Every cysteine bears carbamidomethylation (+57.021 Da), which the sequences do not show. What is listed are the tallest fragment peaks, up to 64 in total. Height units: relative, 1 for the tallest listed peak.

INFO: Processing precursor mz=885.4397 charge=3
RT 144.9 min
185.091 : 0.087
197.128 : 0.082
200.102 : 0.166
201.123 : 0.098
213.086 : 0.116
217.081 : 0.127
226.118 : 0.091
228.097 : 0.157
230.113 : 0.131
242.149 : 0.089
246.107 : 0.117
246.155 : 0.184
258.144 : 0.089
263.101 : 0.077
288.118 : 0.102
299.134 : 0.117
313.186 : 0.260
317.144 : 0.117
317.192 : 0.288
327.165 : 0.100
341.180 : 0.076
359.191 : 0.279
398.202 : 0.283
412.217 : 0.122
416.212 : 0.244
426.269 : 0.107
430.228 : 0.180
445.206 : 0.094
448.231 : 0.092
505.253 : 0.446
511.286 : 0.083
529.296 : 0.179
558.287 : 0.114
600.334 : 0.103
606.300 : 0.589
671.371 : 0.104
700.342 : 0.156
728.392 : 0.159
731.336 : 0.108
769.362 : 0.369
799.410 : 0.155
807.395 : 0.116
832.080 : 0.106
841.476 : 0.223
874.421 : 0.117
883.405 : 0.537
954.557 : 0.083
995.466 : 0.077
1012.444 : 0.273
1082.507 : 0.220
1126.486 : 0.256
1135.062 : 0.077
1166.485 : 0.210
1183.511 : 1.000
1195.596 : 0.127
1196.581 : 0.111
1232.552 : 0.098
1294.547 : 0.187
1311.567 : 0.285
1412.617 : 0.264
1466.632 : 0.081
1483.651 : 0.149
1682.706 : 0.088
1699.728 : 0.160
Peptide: AVSSAIAQLLSEATQGNENYTGMAAR isolated at M+1
Assignment confidence: 90%
Alternatives: none found
Formula: C110H181N33O41S; Calculated mass: 2652.2813 Da; Observed mass: 2653.297 Da (M+1 peak); Residues whose order the peaks leave open: A1-S3, S4-A5, S11-E12, A25-R26
Interpreted peaks:
185.091 : 0.087 [?]
197.128 : 0.082 [?]
200.102 : 0.166 [internal AQ]
201.123 : 0.098 [internal LS]
213.086 : 0.116 [?]
217.081 : 0.127 [internal SE]
226.118 : 0.091 [?]
228.097 : 0.157 [internal SSA-H2O]
230.113 : 0.131 [internal TQ]
242.149 : 0.089 [internal QL]
246.107 : 0.117 [internal SSA]
246.155 : 0.184 [y2]
258.144 : 0.089 [b3]
263.101 : 0.077 [?]
288.118 : 0.102 [internal SEA]
299.134 : 0.117 [?]
313.186 : 0.260 [internal IAQ]
317.144 : 0.117 [?]
317.192 : 0.288 [y3]
327.165 : 0.100 [b4-H2O]
341.180 : 0.076 [?]
359.191 : 0.279 [internal SSAI]
398.202 : 0.283 [b5-H2O]
412.217 : 0.122 [?]
416.212 : 0.244 [b5]
426.269 : 0.107 [internal IAQL]
430.228 : 0.180 [?]
445.206 : 0.094 [?]
448.231 : 0.092 [y4]
505.253 : 0.446 [y5]
511.286 : 0.083 [b6-H2O]
529.296 : 0.179 [b6]
558.287 : 0.114 [?]
600.334 : 0.103 [b7]
606.300 : 0.589 [y6]
671.371 : 0.104 [?]
700.342 : 0.156 [?]
728.392 : 0.159 [b8]
731.336 : 0.108 [?]
769.362 : 0.369 [y7]
799.410 : 0.155 [?]
807.395 : 0.116 [?]
832.080 : 0.106 [?]
841.476 : 0.223 [b9]
874.421 : 0.117 [?]
883.405 : 0.537 [y8]
954.557 : 0.083 [b10]
995.466 : 0.077 [?]
1012.444 : 0.273 [y9]
1082.507 : 0.220 [?]
1126.486 : 0.256 [y10]
1135.062 : 0.077 [?]
1166.485 : 0.210 [y11-NH3]
1183.511 : 1.000 [y11]
1195.596 : 0.127 [?]
1196.581 : 0.111 [?]
1232.552 : 0.098 [?]
1294.547 : 0.187 [y12-NH3]
1311.567 : 0.285 [y12]
1412.617 : 0.264 [y13]
1466.632 : 0.081 [y14-NH3]
1483.651 : 0.149 [y14]
1682.706 : 0.088 [y16-NH3]
1699.728 : 0.160 [y16]

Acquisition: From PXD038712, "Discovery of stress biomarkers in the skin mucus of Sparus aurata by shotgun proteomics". Sampled organism(s): Sparus aurata. Conditions of this sample: material: skin mucus; treatment: hypoxia. Digestion enzyme: trypsin. Mass spectrometer used: Q Exactive.